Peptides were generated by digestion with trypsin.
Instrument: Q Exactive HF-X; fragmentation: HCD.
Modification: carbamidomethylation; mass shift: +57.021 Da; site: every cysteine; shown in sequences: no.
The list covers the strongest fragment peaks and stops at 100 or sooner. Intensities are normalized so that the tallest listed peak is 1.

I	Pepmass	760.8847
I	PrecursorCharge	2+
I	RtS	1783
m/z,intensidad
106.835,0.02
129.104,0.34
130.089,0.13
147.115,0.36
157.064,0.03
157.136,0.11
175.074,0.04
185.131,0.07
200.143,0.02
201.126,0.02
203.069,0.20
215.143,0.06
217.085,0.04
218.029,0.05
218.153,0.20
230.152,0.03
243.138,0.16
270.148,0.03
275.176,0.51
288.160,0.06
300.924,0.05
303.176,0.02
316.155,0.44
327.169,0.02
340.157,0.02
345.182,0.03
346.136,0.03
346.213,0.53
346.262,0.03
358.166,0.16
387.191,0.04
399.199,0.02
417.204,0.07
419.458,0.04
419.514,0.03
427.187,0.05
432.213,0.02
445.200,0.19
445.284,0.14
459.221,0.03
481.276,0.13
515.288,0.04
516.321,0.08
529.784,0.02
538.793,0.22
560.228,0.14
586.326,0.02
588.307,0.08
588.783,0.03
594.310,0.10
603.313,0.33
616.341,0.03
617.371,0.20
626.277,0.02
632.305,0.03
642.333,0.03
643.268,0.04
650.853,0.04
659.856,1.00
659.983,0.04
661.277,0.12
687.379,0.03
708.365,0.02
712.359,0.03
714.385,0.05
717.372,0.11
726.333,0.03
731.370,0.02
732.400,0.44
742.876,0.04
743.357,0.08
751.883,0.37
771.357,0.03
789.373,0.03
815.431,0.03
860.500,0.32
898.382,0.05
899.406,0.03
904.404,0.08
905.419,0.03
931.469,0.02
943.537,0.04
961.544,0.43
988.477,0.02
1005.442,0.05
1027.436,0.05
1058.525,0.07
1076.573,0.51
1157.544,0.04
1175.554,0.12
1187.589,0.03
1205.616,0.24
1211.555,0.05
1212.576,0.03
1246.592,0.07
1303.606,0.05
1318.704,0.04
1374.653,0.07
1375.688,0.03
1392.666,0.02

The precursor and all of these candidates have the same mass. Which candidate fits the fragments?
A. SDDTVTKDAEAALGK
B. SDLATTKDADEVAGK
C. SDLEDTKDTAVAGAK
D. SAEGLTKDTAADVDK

C, namely SDLEDTKDTAVAGAK. Matches (b and y ions) = 6 for A, 13 for B, 28 for C and 4 for D.

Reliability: confident, 99%
Annotation: y1 = 147.115, y2 = 218.153, y3 = 275.176, y4 = 346.213, y5 = 445.284, y6 = 516.321, y7 = 617.371, y8 = 732.400, y9 = 860.500, y10 = 961.544, y10(2+) = 481.276, y11 = 1076.573, y11(2+) = 538.793, y12 = 1205.616, y12(2+) = 603.313, y13 = 1318.704, y13(2+) = 659.856, y14(2+) = 717.372, b2 = 203.069, b3 = 316.155, b4 = 445.200, b5 = 560.228, b6 = 661.277, b7 = 789.373, b8 = 904.404, b11 = 1175.554, b12 = 1246.592, b14 = 1374.653, y1-H2O = 129.104, y1-NH3 = 130.089, y2-H2O = 200.143, y2-NH3 = 201.126, y8-H2O = 714.385, y10-H2O = 943.537, y11-H2O(2+) = 529.784, y12-H2O(2+) = 594.310, y13-H2O(2+) = 650.853, y14-H2O(2+) = 708.365, b4-H2O = 427.187, b6-H2O = 643.268, b7-H2O = 771.357, b11-H2O = 1157.544, a2 = 175.074, a3 = 288.160, a4 = 417.204, prec-H2O(2+) = 751.883, internal LE-CO = 215.143, internal DT = 217.085, internal TK = 230.152, internal LE = 243.138, internal DTK-H2O = 327.169, internal DLE-H2O = 340.157, internal DTK = 345.182, internal DLE = 358.166, internal DTAV = 387.191